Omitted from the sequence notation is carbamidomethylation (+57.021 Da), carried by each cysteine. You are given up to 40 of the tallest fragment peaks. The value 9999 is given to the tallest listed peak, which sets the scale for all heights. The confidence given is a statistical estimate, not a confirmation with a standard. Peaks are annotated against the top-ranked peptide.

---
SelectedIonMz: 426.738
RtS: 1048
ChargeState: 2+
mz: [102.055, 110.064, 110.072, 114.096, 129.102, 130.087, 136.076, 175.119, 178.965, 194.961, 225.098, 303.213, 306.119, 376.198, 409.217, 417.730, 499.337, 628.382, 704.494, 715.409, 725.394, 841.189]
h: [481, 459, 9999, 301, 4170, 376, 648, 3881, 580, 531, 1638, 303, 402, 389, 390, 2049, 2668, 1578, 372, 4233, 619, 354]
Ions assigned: [(110.072, "imm. H"), (715.409, "y6"), (175.119, "y1"), (499.337, "y4"), (417.730, "precursor-H2O++"), (225.098, "b2"), (628.382, "y5"), (102.055, "imm. E"), (303.213, "y2")]
Top hit: HSEPVKR - 99%
PTMs: none; Theoretical neutral mass: 851.4613 Da; Matched intensity: 74%; Protein match: DnaJ homolog subfamily C member 13 (DNAJC13, O75165); Organism: Homo sapiens; Stretches of unproven order: P4-V5

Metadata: The sample was obtained from Homo sapiens. Sample details: run type: fraction series; material: kidney cortex biopsy, pooled; fraction: gel slice 05. Cleavage enzyme: trypsin. The spectra were recorded on Q Exactive HF.